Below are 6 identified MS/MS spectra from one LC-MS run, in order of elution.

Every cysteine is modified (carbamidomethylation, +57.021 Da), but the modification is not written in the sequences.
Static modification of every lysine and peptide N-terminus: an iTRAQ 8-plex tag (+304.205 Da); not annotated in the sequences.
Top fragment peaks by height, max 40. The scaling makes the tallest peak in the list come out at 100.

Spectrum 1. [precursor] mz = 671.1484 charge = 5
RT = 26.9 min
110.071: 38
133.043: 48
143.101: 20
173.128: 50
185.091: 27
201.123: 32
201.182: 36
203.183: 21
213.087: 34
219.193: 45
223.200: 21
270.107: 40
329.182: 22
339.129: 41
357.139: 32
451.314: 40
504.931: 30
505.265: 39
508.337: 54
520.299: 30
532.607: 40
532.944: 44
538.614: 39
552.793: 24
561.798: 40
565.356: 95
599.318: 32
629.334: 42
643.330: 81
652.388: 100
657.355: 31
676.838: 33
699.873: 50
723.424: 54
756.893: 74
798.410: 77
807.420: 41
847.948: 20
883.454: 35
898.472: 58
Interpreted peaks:
y1: 451.314
y2: 508.337
y3: 565.356
y4: 652.388
y5: 723.424
y6: 883.454
y11²⁺: 676.838
b2: 520.299
b3: 657.355
b3²⁺: 329.182
b8²⁺: 561.798
b9²⁺: 643.330
b10²⁺: 699.873
b11²⁺: 756.893
b11³⁺: 504.931
b12²⁺: 807.420
b12³⁺: 538.614
b8-H2O²⁺: 552.793
b12-H2O²⁺: 798.410
b13-H2O²⁺: 847.948
b14-H2O²⁺: 898.472
int(TV-CO): 173.128
int(SP): 185.091
int(TV): 201.123
int(PD): 213.087
int(PDG): 270.107
int(SPDG): 357.139
immonium H: 110.071
immonium C(cam): 133.043
b11³⁺ isotope: 505.265
Best match: TNHIGHTGYLNTVTVSPDGSLCASGGK
Confidence: 0.99
Alternative assignments: -
Share of listed intensity explained: 80%

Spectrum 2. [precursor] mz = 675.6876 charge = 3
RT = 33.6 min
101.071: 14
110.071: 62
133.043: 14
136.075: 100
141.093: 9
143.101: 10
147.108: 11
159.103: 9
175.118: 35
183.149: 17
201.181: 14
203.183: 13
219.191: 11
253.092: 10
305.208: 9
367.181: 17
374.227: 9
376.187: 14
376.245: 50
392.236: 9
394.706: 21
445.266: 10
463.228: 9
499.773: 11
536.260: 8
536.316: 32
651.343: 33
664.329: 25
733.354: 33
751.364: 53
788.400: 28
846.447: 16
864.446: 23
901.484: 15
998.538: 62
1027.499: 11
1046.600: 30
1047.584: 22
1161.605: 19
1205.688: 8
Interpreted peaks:
y1: 175.118
y4: 536.316
y5: 651.343
y6: 788.400
y6²⁺: 394.706
y7: 901.484
y8: 998.538
y8²⁺: 499.773
y9: 1161.605
b1: 376.245
b3: 664.329
b4: 751.364
b5: 864.446
b6: 1027.499
b4-H2O: 733.354
b5-H2O: 846.447
int(HD): 253.092
int(PLHD): 463.228
immonium Q: 101.071
immonium H: 110.071
immonium C(cam): 133.043
immonium Y: 136.075
Best match: ACQSIYPLHDVYVR
Confidence: 0.99
Alternative assignments: -
Share of listed intensity explained: 75%
Protein match: 40s ribosomal protein S3A (rps3a, A0AA51NNG5)
Taxon: Ctenopharyngodon idella

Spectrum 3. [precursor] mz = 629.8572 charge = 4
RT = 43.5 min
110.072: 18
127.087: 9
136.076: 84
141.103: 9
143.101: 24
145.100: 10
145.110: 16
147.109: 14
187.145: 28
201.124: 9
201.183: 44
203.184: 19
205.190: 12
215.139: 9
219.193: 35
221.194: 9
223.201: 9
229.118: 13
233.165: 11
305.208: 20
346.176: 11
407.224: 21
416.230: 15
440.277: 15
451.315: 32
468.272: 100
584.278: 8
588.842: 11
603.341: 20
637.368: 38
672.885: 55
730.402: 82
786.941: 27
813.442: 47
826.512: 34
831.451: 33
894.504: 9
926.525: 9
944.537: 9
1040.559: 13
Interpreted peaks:
y1: 451.315
y7²⁺: 588.842
y8²⁺: 637.368
y9²⁺: 672.885
y11²⁺: 786.941
b1: 468.272
b3: 730.402
b4: 831.451
b5: 944.537
b4-H2O: 813.442
b5-H2O: 926.525
a1: 440.277
a2: 603.341
int(TI-CO): 187.145
int(VT): 201.124
int(TI): 215.139
int(ID): 229.118
immonium H: 110.072
immonium Y: 136.076
Best match: YYVTIIDAPGHRDFIK
Confidence: 0.99
Alternative assignments: -
Share of listed intensity explained: 64%
Protein match: Elongation factor 1-alpha (EF-1a, F8QMS8)
Taxon: Ctenopharyngodon idella

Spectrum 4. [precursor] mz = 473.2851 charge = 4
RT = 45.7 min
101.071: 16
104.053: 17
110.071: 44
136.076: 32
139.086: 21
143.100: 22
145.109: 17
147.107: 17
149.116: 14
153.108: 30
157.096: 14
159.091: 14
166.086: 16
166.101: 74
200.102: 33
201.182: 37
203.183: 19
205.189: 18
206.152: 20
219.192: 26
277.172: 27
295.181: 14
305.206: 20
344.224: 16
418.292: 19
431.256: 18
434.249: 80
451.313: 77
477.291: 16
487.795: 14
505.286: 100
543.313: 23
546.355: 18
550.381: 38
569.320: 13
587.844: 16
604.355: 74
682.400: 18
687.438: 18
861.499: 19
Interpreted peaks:
y1: 451.313
y2: 550.381
y3: 687.438
y3²⁺: 344.224
y5: 861.499
y5²⁺: 431.256
y6²⁺: 487.795
b1: 434.249
b2: 505.286
b3: 604.355
y7-NH3²⁺: 543.313
a2: 477.291
int(AQ): 200.102
immonium Q: 101.071
immonium H: 110.071
Best match: EAVIAQISSHVK
Confidence: 0.99
Alternative assignments: -
Share of listed intensity explained: 51%

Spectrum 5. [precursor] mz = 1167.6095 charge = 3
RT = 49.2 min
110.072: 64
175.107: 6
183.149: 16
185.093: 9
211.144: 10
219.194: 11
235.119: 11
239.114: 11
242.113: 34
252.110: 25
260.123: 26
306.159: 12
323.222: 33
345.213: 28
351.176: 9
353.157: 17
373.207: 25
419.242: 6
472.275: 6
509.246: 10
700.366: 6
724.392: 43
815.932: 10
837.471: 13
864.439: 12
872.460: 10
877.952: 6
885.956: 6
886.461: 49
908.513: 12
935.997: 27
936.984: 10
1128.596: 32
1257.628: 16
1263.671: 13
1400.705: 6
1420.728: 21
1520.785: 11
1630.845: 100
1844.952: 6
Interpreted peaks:
y2: 306.159
y3: 419.242
y6: 724.392
y7: 837.471
y8: 908.513
y10: 1128.596
y11: 1257.628
y12: 1420.728
y14: 1630.845
y14²⁺: 815.932
b10: 1263.671
b13: 1520.785
b15²⁺: 886.461
b16²⁺: 935.997
b15-NH3²⁺: 877.952
int(PI-CO): 183.149
int(PI): 211.144
int(PH): 235.119
int(TH): 239.114
int(HN): 252.110
int(HNV): 351.176
int(THN): 353.157
immonium H: 110.072
Best match: TTGIVLDSGDGVTHNVPIYEGYALPHAIMR
Confidence: 0.90
Alternative assignments: -
Share of listed intensity explained: 69%

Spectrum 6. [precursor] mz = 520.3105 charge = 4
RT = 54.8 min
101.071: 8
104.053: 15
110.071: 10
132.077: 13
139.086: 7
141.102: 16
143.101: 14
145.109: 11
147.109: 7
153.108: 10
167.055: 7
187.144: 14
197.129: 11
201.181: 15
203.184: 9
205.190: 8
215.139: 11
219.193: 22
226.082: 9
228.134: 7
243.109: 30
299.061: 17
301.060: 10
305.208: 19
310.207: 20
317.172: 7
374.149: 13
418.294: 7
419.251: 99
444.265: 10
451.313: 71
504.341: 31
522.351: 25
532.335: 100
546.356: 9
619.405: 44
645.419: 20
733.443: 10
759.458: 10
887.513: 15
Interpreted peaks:
y1: 451.313
y2: 522.351
y3: 619.405
y3²⁺: 310.207
y4: 733.443
b1: 419.251
b2: 532.335
b3: 645.419
b4: 759.458
b5: 887.513
a2: 504.341
int(LT-CO): 187.144
int(LT): 215.139
int(IN): 228.134
int(NQ): 243.109
immonium Q: 101.071
immonium M: 104.053
cleaved tag: 305.208
Best match: NLINQMLTINPAK
Confidence: 0.99
Alternative assignments: -
Share of listed intensity explained: 70%

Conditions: Digestion was done with trypsin. The experiment used Q Exactive as its mass spectrometer.